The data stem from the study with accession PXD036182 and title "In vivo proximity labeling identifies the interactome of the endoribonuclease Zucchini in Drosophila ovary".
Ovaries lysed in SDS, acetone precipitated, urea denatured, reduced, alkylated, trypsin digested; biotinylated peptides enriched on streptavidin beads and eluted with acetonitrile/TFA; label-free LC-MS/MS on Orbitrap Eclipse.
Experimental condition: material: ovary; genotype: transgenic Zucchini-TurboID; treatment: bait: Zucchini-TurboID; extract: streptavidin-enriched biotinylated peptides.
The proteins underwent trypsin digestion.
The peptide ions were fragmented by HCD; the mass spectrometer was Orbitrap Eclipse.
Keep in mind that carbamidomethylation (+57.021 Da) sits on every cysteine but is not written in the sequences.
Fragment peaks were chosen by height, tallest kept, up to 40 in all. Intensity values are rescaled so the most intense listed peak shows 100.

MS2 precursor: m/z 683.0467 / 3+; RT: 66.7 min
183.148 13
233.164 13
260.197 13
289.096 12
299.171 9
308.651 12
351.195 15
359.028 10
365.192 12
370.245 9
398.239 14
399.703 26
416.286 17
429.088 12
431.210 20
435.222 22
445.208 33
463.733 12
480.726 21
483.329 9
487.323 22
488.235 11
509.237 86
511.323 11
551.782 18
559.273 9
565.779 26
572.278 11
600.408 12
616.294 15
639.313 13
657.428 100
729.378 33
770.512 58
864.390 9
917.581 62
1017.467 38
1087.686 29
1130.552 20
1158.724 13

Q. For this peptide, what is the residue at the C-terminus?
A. The residue is lysine (K).

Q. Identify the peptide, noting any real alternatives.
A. HNHVAGLCAGLFLGIAGVIK
Match probability: 99%

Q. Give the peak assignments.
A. y2 260.197, int(CAG) 289.096, int(GIAG) 299.171, b6(2+) 308.651, b7(2+) 365.192, y4 416.286, b8(2+) 445.208, b9(2+) 480.726, y5 487.323, b4 488.235, b10(2+) 509.237, b5 559.273, b11(2+) 565.779, y6 600.408, b6 616.294, b12(2+) 639.313, y7 657.428, b7 729.378, y8 770.512, y9 917.581, b10 1017.467, y11 1087.686, b11 1130.552, y12 1158.724

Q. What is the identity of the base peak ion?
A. Assignment for m/z 657.428: y7, i.e. the last 7 residues (GIAGVIK), charge 1+.

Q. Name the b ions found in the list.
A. b4, b5, b6, b7, b8, b9, b10, b11 and b12.